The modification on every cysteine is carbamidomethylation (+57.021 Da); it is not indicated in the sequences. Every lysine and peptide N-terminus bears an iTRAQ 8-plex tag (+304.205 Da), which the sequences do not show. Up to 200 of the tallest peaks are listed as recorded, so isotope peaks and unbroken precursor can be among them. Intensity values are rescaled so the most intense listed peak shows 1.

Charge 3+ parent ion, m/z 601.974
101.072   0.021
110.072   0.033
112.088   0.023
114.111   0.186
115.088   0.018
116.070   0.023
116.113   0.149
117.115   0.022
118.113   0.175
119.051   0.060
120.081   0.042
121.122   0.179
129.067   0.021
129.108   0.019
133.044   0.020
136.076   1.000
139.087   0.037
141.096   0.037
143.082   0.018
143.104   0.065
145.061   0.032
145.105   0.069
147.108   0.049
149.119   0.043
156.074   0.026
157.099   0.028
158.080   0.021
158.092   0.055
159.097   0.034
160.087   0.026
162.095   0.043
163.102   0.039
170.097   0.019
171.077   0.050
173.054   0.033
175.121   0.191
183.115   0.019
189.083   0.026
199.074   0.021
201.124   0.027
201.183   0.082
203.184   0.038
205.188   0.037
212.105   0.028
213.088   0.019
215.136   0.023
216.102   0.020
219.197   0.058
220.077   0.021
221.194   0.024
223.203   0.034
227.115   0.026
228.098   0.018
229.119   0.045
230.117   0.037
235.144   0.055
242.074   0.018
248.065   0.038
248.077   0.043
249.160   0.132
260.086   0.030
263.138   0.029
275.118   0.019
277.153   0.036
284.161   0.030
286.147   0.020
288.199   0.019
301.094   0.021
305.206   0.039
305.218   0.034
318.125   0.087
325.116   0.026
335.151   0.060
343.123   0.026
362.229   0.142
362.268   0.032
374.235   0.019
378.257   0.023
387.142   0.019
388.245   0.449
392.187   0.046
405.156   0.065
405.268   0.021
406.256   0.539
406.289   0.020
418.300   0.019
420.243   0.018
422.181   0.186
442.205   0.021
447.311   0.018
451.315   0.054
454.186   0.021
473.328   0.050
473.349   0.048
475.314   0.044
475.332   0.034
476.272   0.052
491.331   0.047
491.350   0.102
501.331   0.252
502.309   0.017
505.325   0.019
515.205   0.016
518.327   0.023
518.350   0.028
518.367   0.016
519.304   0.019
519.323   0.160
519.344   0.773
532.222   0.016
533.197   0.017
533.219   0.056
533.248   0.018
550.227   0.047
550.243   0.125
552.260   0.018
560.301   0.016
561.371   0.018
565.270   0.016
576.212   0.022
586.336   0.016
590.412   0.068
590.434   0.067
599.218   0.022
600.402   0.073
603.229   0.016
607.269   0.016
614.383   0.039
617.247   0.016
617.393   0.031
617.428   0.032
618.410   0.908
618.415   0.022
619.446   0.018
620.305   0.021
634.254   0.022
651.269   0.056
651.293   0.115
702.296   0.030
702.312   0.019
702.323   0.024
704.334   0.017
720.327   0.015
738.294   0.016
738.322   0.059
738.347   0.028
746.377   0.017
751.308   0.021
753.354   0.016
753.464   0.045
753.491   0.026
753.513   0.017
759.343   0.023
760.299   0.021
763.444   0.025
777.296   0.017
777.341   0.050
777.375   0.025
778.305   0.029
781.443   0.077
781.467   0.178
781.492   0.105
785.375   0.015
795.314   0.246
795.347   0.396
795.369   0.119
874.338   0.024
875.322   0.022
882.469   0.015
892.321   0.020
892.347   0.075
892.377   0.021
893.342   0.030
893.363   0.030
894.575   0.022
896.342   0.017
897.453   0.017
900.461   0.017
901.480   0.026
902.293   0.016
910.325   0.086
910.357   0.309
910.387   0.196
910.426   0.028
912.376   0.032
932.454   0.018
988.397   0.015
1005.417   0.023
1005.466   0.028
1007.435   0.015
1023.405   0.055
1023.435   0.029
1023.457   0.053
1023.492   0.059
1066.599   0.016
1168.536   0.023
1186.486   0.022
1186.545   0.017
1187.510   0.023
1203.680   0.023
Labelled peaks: immonium Q (101.072), immonium R-NH3 (112.088), tag reporter (114.111), tag reporter (116.113), tag reporter (117.115), tag reporter (118.113), tag reporter (121.122), immonium C(cam) (133.044), immonium Y (136.076), internal GS (145.061), y1-NH3 (158.092), internal DG (173.054), y1 (175.121), internal LD-CO (201.124), internal LD (229.119), internal VY-CO (235.144), internal YL-CO (249.160), internal DGS (260.086), internal VY (263.138), internal YL (277.153), y2-NH3 (318.125), y2 (335.151), y3-NH3 (405.156), b1 (406.256), y3 (422.181), a2 (491.350), b2-H2O (501.331), b2 (519.344), y4-H2O (532.222), y4-NH3 (533.219), y4 (550.243), a3 (590.412), b3 (618.410), y5-NH3 (634.254), y5 (651.293), y6 (738.322), y7-H2O (777.341), y7-NH3 (778.305), b4 (781.467), y7 (795.347), y8-H2O (892.347), b5 (894.575), y8 (910.357), y9 (1023.457), b7 (1066.599)
Top candidate: TIVYLDGSTQSCR (0.99)
Modified residues: only the fixed ones
Chemical formula: C69[13C]7H126N21[15N]O26S
Monoisotopic mass: 1802.9140 Da
Share of listed intensity explained: 55%
Cleavages seen: 12 of 12
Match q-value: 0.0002
From protein: 5'-nucleotidase (NT5E, A0ABI7XXH5)
Taxon: Felis catus
Precursor neutral mass: 1802.900 Da
Order not shown by the fragments: none

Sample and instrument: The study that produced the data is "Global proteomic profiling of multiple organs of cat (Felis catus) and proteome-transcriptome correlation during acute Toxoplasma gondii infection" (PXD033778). Sample species: Felis catus. Recorded for this sample: time: 7 days post-infection. Peptides were generated by digestion with trypsin. Mass spectrometer used: TripleTOF 5600.